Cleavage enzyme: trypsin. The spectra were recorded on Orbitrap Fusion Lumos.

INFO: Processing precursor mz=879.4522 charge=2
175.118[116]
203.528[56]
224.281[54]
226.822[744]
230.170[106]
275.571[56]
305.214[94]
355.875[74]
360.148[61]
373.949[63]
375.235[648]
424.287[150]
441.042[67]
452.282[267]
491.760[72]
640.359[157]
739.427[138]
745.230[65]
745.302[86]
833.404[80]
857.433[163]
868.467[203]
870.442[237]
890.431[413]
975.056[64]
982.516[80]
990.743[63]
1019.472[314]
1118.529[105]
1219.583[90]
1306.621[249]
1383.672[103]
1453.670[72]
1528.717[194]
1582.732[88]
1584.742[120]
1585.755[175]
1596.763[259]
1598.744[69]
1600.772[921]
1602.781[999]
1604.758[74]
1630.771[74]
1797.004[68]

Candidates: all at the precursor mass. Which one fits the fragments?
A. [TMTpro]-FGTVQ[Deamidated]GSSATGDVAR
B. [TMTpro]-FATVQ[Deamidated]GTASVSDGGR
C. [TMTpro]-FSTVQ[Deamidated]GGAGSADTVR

C; [TMTpro]-FSTVQ[Deamidated]GGAGSADTVR. Ion matches (b and y): 4 for A, 3 for B and 14 for C.

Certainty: 99%
Peak assignments: 175.12 -> y1; 375.24 -> y3; 833.40 -> y9; 890.43 -> y10; 1019.47 -> y11; 1118.53 -> y12; 1219.58 -> y13; 1306.62 -> y14; 452.28 -> b1; 640.36 -> b3; 739.43 -> b4; 868.47 -> b5; 982.52 -> b7; 1383.67 -> b12; 424.29 -> a1; 870.44 -> precursor-H2O++; 305.21 -> tag ion